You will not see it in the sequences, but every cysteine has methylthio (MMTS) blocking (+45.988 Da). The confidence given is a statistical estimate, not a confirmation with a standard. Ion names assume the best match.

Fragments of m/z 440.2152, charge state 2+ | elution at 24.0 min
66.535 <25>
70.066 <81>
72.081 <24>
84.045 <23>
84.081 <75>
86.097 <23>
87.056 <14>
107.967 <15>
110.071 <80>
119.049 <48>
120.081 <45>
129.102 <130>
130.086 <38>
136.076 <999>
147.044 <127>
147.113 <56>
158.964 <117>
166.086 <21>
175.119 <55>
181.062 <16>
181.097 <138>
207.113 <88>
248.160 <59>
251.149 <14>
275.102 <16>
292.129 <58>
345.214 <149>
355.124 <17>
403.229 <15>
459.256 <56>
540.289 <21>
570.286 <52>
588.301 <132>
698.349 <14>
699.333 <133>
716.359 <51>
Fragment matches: 147.113 y(1), 248.160 y(2), 345.214 y(3), 459.256 y(4), 588.301 y(5), 716.359 y(6), 292.129 b(2), 129.102 y(1)-H2O, 130.086 y(1)-NH3, 570.286 y(5)-H2O, 698.349 y(6)-H2O, 699.333 y(6)-NH3, 275.102 b(2)-NH3, 70.066 immonium P, 84.045 immonium E-H2O, 84.081 immonium K-NH3, 87.056 immonium N, 136.076 immonium Y
Proposed sequence: YQENPTK [confident, 99%]
Mods: none
Formula: C38H58N10O14
Error: +2.8 ppm
Intensity explained: 71%
Bond coverage: 6 of 6
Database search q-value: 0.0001
Source protein: tRNA (guanine(26)-N(2))-dimethyltransferase, mitochondrial (TRM1, P15565)
Location: 553-559
Protein's organism: Saccharomyces cerevisiae
Residues the ladder does not order: none

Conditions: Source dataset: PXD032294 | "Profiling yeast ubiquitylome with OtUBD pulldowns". Taxonomy: Saccharomyces cerevisiae. Peptides were produced with trypsin as the protease. The experiment used Q Exactive as its mass spectrometer.